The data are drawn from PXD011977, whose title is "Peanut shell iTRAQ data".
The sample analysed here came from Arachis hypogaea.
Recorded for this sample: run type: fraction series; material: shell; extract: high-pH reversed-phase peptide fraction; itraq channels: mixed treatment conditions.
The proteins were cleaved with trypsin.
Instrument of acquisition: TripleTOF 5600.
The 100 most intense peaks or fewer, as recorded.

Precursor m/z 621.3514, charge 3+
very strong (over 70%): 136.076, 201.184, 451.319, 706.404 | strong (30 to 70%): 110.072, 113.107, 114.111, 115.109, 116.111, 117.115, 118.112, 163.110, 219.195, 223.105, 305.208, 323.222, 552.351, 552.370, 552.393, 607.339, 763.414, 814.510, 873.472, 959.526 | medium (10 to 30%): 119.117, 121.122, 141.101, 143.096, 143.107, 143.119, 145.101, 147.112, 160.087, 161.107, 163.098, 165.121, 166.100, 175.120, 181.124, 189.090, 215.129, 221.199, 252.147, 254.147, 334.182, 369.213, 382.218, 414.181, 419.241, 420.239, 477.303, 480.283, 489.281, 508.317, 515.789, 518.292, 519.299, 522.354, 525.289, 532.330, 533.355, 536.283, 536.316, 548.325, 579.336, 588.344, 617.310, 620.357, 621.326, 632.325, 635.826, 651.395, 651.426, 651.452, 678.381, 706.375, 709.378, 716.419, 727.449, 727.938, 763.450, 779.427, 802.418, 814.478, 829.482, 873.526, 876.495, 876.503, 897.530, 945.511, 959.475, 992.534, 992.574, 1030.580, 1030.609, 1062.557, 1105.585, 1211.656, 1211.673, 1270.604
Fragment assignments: 451.32 (y1); 552.37 (y2); 651.43 (y3); 814.51 (y4); 607.34 (b4); 706.40 (b5); 763.41 (b6); 876.50 (b7); 1211.66 (b10); 518.29 (b3-H2O); 1030.58 (b9-H2O); 579.34 (a4); 136.08 (imm Y); 113.11 (reporter ion); 114.11 (reporter ion); 115.11 (reporter ion); 116.11 (reporter ion); 117.12 (reporter ion); 118.11 (reporter ion); 119.12 (reporter ion); 121.12 (reporter ion)
Possible peptides:
1. [iTRAQ8plex]-GSSAVGLTAYVTK[iTRAQ8plex], secure
Mods: an iTRAQ 8-plex tag on the N-terminus and an iTRAQ 8-plex tag on K13; Calculated monoisotopic mass: 1861.0770 Da; Explained intensity: 36%; Bond coverage: 8 of 12; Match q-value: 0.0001; Order taken from the database: G1-A4, T8-A9